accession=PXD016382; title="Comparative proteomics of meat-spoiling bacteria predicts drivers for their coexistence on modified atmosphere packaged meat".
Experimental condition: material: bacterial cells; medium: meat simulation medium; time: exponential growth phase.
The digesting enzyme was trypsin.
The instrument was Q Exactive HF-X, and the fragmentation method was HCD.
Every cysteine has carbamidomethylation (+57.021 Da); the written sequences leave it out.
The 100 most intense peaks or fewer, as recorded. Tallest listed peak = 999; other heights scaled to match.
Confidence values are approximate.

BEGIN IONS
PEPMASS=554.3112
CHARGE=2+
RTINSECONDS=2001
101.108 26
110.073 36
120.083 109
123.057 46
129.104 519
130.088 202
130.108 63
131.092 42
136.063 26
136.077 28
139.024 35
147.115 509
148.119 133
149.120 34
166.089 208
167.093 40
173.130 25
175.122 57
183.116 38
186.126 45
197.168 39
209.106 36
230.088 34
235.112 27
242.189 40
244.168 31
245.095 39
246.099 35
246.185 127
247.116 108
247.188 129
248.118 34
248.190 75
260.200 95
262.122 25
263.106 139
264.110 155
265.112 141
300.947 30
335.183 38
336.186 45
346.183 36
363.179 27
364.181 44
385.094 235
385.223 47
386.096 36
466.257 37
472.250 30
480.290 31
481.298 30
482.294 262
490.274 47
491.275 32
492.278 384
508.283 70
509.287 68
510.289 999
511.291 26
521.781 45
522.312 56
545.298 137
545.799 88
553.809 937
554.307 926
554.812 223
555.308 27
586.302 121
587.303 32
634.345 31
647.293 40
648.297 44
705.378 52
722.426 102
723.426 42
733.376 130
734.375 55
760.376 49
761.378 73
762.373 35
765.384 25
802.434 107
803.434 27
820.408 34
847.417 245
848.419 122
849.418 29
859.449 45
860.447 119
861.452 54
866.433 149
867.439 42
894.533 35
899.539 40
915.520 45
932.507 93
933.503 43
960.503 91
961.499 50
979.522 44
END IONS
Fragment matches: none made
Candidates: no peptide assigned
Measured neutral mass: 1106.608 Da